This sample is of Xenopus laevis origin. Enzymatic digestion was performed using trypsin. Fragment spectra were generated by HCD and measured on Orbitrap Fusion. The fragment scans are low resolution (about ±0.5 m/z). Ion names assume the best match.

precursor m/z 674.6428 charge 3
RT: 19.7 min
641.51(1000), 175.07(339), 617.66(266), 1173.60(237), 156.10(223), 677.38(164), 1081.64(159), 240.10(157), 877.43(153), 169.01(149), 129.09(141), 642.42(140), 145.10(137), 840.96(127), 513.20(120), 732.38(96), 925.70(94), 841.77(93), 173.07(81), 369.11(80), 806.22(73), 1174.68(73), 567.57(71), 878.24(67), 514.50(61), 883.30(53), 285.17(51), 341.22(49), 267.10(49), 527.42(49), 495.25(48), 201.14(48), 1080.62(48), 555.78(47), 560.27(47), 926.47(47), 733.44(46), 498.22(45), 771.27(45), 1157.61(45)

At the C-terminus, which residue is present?
Histidine (H).

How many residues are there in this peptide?
Its length is 18 residues.

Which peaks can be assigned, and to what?
617.66 is y16^3 or b12-H2O^2; 156.10 is y1; 145.10 is a2; 513.20 is y4; 732.38 is y12-H2O^2; 925.70 is y16^2; 173.07 is b2; 806.22 is y13^2; 514.50 is y8^2; 285.17 is y2; 341.22 is b4; 267.10 is y2-H2O; 495.25 is y4-H2O; 498.22 is b10^2; 771.27 is y6

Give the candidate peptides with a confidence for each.
TAPAAEEPVEKQEEPMEH - 99%

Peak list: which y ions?
y1, y2, y4, y6, y8, y13 and y16.